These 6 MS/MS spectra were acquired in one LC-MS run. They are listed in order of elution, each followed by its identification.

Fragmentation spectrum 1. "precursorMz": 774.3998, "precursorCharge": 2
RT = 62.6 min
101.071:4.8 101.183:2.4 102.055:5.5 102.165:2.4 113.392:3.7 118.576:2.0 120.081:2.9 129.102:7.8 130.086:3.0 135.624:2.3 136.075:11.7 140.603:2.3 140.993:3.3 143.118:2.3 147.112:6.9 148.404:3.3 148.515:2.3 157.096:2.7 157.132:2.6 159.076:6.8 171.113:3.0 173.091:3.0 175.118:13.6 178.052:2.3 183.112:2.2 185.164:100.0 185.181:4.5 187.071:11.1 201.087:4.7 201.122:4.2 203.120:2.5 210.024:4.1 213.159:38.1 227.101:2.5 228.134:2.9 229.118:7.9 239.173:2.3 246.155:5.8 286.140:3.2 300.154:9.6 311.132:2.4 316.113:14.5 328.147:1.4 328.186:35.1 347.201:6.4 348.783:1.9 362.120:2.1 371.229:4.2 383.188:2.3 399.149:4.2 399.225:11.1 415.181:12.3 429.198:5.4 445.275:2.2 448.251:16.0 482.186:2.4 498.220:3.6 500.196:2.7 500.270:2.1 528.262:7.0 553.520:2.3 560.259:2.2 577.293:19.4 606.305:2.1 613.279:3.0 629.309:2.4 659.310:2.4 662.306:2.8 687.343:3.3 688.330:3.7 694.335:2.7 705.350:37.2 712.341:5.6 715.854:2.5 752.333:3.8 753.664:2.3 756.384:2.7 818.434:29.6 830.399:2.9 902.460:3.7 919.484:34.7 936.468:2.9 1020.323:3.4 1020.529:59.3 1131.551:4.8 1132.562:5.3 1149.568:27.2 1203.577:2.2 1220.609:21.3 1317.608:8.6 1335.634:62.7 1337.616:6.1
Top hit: VIDAETTLQETTAR [99%]
Peak labels:
m/z 175.12: y(1)
m/z 246.16: y(2)
m/z 347.20: y(3)
m/z 448.25: y(4)
m/z 577.29: y(5)
m/z 705.35: y(6)
m/z 818.43: y(7)
m/z 919.48: y(8)
m/z 1020.53: y(9)
m/z 1149.57: y(10)
m/z 1220.61: y(11)
m/z 1335.63: y(12)
m/z 213.16: b(2)
m/z 328.19: b(3)
m/z 399.23: b(4)
m/z 528.26: b(5)
m/z 629.31: b(6)
m/z 560.26: y(5)-NH3
m/z 687.34: y(6)-H2O
m/z 688.33: y(6)-NH3
m/z 902.46: y(8)-NH3
m/z 1131.55: y(10)-H2O
m/z 1203.58: y(11)-NH3
m/z 659.31: y(12)-H2O(2+)
m/z 715.85: y(13)-H2O(2+)
m/z 712.34: b(7)-H2O
m/z 185.16: a(2)
m/z 371.23: a(4)
m/z 500.27: a(5)
m/z 159.08: internal DA-CO
m/z 173.09: internal TA
m/z 187.07: internal DA
m/z 201.09: internal AE
m/z 201.12: internal ID-CO
m/z 229.12: internal ID
m/z 300.15: internal IDA
m/z 316.11: internal DAE
m/z 429.20: internal IDAE
m/z 101.07: immonium Q
m/z 102.06: immonium E
m/z 1132.56: y(10)-H2O M+1

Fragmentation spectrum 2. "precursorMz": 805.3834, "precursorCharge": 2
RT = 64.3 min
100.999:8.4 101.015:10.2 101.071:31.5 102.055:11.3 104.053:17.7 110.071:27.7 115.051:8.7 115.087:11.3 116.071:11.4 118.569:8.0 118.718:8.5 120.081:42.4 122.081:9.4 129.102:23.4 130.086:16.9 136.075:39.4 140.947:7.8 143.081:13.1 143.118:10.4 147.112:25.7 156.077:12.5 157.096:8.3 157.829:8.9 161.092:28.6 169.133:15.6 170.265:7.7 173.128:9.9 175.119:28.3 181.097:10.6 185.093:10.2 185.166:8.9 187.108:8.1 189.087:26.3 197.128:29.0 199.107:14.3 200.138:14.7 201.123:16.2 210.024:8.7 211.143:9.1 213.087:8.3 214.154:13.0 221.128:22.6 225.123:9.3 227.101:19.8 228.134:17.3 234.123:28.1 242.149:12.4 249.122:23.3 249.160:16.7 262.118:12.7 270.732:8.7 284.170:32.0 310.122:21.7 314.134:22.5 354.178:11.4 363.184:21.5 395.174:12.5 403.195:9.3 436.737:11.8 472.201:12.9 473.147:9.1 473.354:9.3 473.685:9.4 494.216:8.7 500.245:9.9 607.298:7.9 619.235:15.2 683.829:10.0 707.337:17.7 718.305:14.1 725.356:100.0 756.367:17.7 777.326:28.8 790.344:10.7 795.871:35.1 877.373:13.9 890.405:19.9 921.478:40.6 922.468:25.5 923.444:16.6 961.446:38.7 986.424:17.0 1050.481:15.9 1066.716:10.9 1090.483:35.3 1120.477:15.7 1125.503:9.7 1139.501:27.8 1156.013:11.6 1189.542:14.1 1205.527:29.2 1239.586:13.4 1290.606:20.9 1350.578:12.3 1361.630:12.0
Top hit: TFATVEAIC(cam)EQQGR [99%]
Peak labels:
m/z 175.12: y(1)
m/z 777.33: y(6)
m/z 890.41: y(7)
m/z 961.45: y(8)
m/z 1090.48: y(9)
m/z 1189.54: y(10)
m/z 1290.61: y(11)
m/z 1361.63: y(12)
m/z 249.12: b(2)
m/z 403.20: b(4)-H2O
m/z 221.13: a(2)
m/z 101.07: immonium Q
m/z 102.06: immonium E
m/z 120.08: immonium F

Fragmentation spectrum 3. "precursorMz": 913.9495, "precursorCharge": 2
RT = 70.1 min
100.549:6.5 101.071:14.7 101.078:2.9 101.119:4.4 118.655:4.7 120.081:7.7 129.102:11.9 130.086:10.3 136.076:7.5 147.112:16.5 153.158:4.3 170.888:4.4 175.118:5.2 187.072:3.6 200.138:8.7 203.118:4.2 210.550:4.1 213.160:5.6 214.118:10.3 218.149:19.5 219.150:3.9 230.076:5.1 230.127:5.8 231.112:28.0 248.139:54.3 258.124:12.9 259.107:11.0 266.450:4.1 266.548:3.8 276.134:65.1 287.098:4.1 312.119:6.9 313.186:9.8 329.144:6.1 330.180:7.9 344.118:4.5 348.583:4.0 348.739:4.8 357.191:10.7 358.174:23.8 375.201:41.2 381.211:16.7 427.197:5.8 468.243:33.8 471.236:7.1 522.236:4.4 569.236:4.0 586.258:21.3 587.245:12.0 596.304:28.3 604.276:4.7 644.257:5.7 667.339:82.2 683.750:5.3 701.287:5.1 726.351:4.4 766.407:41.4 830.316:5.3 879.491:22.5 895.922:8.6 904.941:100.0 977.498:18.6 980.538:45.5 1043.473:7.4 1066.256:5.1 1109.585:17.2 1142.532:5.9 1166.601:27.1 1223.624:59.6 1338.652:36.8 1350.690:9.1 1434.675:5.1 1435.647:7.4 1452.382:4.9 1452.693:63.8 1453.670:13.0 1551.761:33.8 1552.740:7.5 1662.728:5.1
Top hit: QFVNDGGETLVAQSYAK [99%]
Peak labels:
m/z 147.11: y(1)
m/z 218.15: y(2)
m/z 381.21: y(3)
m/z 468.24: y(4)
m/z 596.30: y(5)
m/z 667.34: y(6)
m/z 766.41: y(7)
m/z 879.49: y(8)
m/z 980.54: y(9)
m/z 1109.59: y(10)
m/z 1166.60: y(11)
m/z 1223.62: y(12)
m/z 1338.65: y(13)
m/z 1452.69: y(14)
m/z 1551.76: y(15)
m/z 276.13: b(2)
m/z 375.20: b(3)
m/z 604.28: b(5)
m/z 129.10: y(1)-H2O
m/z 130.09: y(1)-NH3
m/z 200.14: y(2)-H2O
m/z 1434.68: y(14)-H2O
m/z 258.12: b(2)-H2O
m/z 259.11: b(2)-NH3
m/z 357.19: b(3)-H2O
m/z 358.17: b(3)-NH3
m/z 471.24: b(4)-H2O
m/z 586.26: b(5)-H2O
m/z 587.25: b(5)-NH3
m/z 701.29: b(7)-NH3
m/z 1043.47: b(10)-H2O
m/z 101.07: a(1)
m/z 248.14: a(2)
m/z 904.94: precursor-H2O(2+)
m/z 187.07: internal GE
m/z 213.16: internal LV
m/z 214.12: internal VN
m/z 230.08: internal ND
m/z 287.10: internal NDG
m/z 329.14: internal VND
m/z 344.12: internal NDGG
m/z 120.08: immonium F
m/z 136.08: immonium Y

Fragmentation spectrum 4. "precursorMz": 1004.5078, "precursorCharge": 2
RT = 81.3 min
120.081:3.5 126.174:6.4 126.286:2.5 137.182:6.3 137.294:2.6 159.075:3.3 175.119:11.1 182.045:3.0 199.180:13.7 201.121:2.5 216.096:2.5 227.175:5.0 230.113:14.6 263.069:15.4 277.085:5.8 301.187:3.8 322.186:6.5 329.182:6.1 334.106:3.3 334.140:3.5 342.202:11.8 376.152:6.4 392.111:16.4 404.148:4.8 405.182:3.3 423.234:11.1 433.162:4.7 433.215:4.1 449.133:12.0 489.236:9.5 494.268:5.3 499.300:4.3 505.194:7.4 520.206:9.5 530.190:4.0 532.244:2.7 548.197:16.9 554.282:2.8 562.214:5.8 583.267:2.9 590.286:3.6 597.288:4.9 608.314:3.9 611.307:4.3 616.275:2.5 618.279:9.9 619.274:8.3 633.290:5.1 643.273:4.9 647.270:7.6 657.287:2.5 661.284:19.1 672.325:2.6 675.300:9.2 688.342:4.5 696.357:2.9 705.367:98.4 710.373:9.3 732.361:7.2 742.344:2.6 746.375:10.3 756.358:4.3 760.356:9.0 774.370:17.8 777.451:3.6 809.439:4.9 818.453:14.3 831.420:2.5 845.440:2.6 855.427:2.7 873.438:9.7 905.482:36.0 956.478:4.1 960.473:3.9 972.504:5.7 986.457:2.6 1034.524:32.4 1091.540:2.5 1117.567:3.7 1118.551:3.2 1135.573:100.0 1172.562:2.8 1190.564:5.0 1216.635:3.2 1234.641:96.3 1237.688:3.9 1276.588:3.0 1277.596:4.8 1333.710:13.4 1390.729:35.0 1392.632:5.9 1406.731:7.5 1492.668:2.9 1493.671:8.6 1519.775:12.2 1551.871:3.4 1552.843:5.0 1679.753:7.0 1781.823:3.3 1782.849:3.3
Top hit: LIDM(ox)EGVVTESLPNATFR [99%]
Peak labels:
m/z 175.12: y(1)
m/z 322.19: y(2)
m/z 423.23: y(3)
m/z 494.27: y(4)
m/z 608.31: y(5)
m/z 705.37: y(6)
m/z 818.45: y(7)
m/z 905.48: y(8)
m/z 1034.52: y(9)
m/z 1135.57: y(10)
m/z 1234.64: y(11)
m/z 1333.71: y(12)
m/z 1390.73: y(13)
m/z 1519.78: y(14)
m/z 1781.82: y(16)
m/z 227.18: b(2)
m/z 342.20: b(3)
m/z 489.24: b(4)
m/z 618.28: b(5)
m/z 675.30: b(6)
m/z 774.37: b(7)
m/z 873.44: b(8)
m/z 1190.56: b(11)
m/z 688.34: y(6)-NH3
m/z 1117.57: y(10)-H2O
m/z 1118.55: y(10)-NH3
m/z 1216.64: y(11)-H2O
m/z 554.28: b(5)-CH4SO
m/z 611.31: b(6)-CH4SO
m/z 657.29: b(6)-H2O
m/z 710.37: b(7)-CH4SO
m/z 756.36: b(7)-H2O
m/z 809.44: b(8)-CH4SO
m/z 855.43: b(8)-H2O
m/z 956.48: b(9)-H2O
m/z 199.18: a(2)
m/z 590.29: a(5)
m/z 746.38: a(7)
m/z 845.44: a(8)
m/z 972.50: precursor-CH4SO(2+)
m/z 201.12: internal VT
m/z 263.07: internal DM(ox)
m/z 277.09: internal M(ox)E
m/z 334.11: internal M(ox)EG
m/z 376.15: internal IDM(ox)
m/z 392.11: internal DM(ox)E
m/z 449.13: internal DM(ox)EG
m/z 505.19: internal IDM(ox)E
m/z 120.08: immonium F

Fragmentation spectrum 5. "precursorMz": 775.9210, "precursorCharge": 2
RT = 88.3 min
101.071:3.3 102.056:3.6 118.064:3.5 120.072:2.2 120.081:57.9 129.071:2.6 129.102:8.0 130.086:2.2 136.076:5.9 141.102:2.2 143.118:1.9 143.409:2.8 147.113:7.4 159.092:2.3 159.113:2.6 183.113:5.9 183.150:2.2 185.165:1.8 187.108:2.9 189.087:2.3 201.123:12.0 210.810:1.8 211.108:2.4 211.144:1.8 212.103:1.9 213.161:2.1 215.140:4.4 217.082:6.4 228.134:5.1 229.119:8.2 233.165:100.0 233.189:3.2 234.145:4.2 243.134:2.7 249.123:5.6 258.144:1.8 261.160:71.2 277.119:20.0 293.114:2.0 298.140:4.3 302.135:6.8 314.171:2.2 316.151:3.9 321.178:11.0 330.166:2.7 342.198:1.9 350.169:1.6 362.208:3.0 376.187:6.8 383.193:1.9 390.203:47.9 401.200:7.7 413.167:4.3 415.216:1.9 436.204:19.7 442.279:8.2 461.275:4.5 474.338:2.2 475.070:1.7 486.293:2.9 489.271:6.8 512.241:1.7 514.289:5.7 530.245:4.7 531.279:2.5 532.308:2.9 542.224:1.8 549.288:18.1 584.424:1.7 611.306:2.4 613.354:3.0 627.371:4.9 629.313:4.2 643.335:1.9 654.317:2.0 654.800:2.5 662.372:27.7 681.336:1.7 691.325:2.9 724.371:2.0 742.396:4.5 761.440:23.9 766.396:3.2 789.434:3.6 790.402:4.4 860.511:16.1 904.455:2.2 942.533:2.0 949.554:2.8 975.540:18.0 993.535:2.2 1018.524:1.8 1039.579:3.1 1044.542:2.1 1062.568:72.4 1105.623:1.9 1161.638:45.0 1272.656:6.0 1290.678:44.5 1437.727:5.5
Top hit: LFEVSDVVLLDSSK [99%]
Peak labels:
m/z 147.11: y(1)
m/z 234.15: y(2)
m/z 321.18: y(3)
m/z 436.20: y(4)
m/z 549.29: y(5)
m/z 662.37: y(6)
m/z 761.44: y(7)
m/z 860.51: y(8)
m/z 975.54: y(9)
m/z 1062.57: y(10)
m/z 1161.64: y(11)
m/z 1290.68: y(12)
m/z 261.16: b(2)
m/z 390.20: b(3)
m/z 489.27: b(4)
m/z 691.33: b(6)
m/z 790.40: b(7)
m/z 129.10: y(1)-H2O
m/z 130.09: y(1)-NH3
m/z 531.28: y(5)-H2O
m/z 233.17: a(2)
m/z 362.21: a(3)
m/z 461.28: a(4)
m/z 159.11: internal VS-CO
m/z 185.17: internal VL-CO
m/z 187.11: internal VS
m/z 201.12: internal EV-CO
m/z 211.11: internal EV-H2O
m/z 213.16: internal VL
m/z 229.12: internal EV
m/z 249.12: internal FE-CO
m/z 277.12: internal FE
m/z 298.14: internal EVS-H2O
m/z 302.14: internal VSD
m/z 314.17: internal DVV
m/z 316.15: internal EVS
m/z 376.19: internal FEV
m/z 401.20: internal VSDV
m/z 102.06: immonium E
m/z 120.08: immonium F

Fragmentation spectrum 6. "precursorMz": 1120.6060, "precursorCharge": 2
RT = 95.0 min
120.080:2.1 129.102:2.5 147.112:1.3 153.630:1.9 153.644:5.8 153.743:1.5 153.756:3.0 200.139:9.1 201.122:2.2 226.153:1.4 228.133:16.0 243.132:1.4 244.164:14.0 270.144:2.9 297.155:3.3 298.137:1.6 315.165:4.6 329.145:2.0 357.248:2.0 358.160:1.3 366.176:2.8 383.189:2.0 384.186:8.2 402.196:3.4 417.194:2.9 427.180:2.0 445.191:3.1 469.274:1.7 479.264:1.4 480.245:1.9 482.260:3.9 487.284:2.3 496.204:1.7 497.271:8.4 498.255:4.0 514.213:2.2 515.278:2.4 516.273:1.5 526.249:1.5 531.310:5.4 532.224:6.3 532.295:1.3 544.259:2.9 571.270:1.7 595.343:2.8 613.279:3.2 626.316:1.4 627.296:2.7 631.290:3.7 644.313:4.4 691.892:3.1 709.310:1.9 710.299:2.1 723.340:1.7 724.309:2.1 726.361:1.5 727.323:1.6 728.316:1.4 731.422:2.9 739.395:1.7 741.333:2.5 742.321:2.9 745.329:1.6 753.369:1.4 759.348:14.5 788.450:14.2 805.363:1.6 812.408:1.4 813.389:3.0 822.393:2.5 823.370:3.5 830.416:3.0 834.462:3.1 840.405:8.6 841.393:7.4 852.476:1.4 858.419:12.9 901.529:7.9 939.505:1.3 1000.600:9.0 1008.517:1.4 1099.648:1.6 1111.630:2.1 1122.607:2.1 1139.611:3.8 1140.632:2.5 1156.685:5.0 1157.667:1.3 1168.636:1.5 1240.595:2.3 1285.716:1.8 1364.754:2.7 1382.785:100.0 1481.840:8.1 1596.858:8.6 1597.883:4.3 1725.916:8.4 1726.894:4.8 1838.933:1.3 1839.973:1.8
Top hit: NLSSLEDVPEGVVIGSISSLPK [99%]
Peak labels:
m/z 147.11: y(1)
m/z 244.16: y(2)
m/z 357.25: y(3)
m/z 531.31: y(5)
m/z 731.42: y(7)
m/z 788.45: y(8)
m/z 901.53: y(9)
m/z 1000.60: y(10)
m/z 1099.65: y(11)
m/z 1156.69: y(12)
m/z 1285.72: y(13)
m/z 1382.79: y(14)
m/z 691.89: y(14)(2+)
m/z 1481.84: y(15)
m/z 1596.86: y(16)
m/z 1725.92: y(17)
m/z 228.13: b(2)
m/z 315.17: b(3)
m/z 402.20: b(4)
m/z 515.28: b(5)
m/z 644.31: b(6)
m/z 759.35: b(7)
m/z 858.42: b(8)
m/z 1240.60: b(12)
m/z 129.10: y(1)-H2O
m/z 226.15: y(2)-H2O
m/z 1364.75: y(14)-H2O
m/z 297.16: b(3)-H2O
m/z 298.14: b(3)-NH3
m/z 384.19: b(4)-H2O
m/z 497.27: b(5)-H2O
m/z 498.26: b(5)-NH3
m/z 626.32: b(6)-H2O
m/z 627.30: b(6)-NH3
m/z 741.33: b(7)-H2O
m/z 742.32: b(7)-NH3
m/z 840.41: b(8)-H2O
m/z 841.39: b(8)-NH3
m/z 200.14: a(2)
m/z 487.28: a(5)
m/z 830.42: a(8)
m/z 201.12: internal LS
m/z 243.13: internal LE
m/z 358.16: internal LED
m/z 383.19: internal VPEG
m/z 417.19: internal SSLE
m/z 445.19: internal SLED
m/z 482.26: internal PEGVV
m/z 595.34: internal PEGVVI

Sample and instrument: The sample material stems from Marchantia polymorpha. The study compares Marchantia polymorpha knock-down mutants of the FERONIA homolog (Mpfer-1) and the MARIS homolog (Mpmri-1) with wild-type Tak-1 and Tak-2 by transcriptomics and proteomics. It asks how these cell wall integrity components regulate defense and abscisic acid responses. Experimental condition: run type: fraction series; material: thallus with rhizoids; pooled conditions: Tak-1, Tak-2, Mpfer-1, Mpmri-1; extract: strong cation exchange fractionation; fraction: SCX fraction 5. Protease used: trypsin. MS instrument: Q Exactive Plus | fragmentation: HCD.